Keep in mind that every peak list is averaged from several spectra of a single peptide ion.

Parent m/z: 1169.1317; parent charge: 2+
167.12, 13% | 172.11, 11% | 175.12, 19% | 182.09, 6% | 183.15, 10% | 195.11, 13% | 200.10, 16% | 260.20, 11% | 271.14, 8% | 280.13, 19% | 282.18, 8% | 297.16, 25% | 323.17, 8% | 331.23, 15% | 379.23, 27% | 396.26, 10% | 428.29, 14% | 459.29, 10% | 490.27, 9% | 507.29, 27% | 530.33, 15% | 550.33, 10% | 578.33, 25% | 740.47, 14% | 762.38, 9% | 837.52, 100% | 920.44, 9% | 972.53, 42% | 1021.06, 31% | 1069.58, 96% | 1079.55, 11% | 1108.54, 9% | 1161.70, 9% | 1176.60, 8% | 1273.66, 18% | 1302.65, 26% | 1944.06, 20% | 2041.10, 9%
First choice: QAPPPPTSGQASGPGGLPPLAQALK
Conf.: good
Modified residues: none
Monoisotopic mass: 2336.2488 Da
Intensity explained: 78%
Bond coverage: 10 of 24
Fragment ions:
167.12, 13% [int. PP-CO] | 172.11, 11% [a2] | 175.12, 19% [unknown] | 182.09, 6% [b2-H2O] | 183.15, 10% [unknown] | 195.11, 13% [int. PP] | 200.10, 16% [b2] | 260.20, 11% [y2] | 271.14, 8% [int. AQA] | 280.13, 19% [b3-NH3] | 282.18, 8% [int. PLA] | 297.16, 25% [b3] | 323.17, 8% [unknown] | 331.23, 15% [y3] | 379.23, 27% [int. PPLA] | 396.26, 10% [unknown] | 428.29, 14% [unknown] | 459.29, 10% [y4] | 490.27, 9% [int. PPPPT] | 507.29, 27% [int. PPLAQ] | 530.33, 15% [y5] | 550.33, 10% [unknown] | 578.33, 25% [int. PPLAQA] | 740.47, 14% [y7] | 762.38, 9% [unknown] | 837.52, 100% [y8] | 920.44, 9% [unknown] | 972.53, 42% [y21++] | 1021.06, 31% [y22++] | 1069.58, 96% [y23++] | 1079.55, 11% [unknown] | 1108.54, 9% [unknown] | 1161.70, 9% [y12] | 1176.60, 8% [unknown] | 1273.66, 18% [unknown] | 1302.65, 26% [unknown] | 1944.06, 20% [y21] | 2041.10, 9% [y22]

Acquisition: Species of origin: Escherichia coli. How were the ions fragmented? By HCD.